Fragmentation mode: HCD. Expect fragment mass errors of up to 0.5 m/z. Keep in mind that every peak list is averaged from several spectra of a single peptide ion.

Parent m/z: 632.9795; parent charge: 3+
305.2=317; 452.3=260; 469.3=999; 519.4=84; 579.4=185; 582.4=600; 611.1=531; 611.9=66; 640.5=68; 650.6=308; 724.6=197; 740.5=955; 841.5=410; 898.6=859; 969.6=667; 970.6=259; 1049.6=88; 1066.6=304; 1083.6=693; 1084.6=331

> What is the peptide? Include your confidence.
* GEYIVDHNAGTGTIFFR (almost certain, 99%)

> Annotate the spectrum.
305.2: y2-17, 452.3: y3-17, 469.3: y3, 579.4: b11^2, 582.4: y4, 611.1: y11^2, 740.5: y6, 841.5: y7, 898.6: y8, 969.6: y9, 970.6: y9+i, 1083.6: y10, 1084.6: y10+i

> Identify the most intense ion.
Ion y3 is the peak at m/z 469.3: the last 3 residues (FFR), charge 1+.

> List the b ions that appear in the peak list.
b11.

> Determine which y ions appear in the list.
y3, y4, y6, y7, y8, y9, y10 and y11.

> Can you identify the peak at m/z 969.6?
mz=969.6; ion=y9; description=the last 9 residues (AGTGTIFFR), charge 1+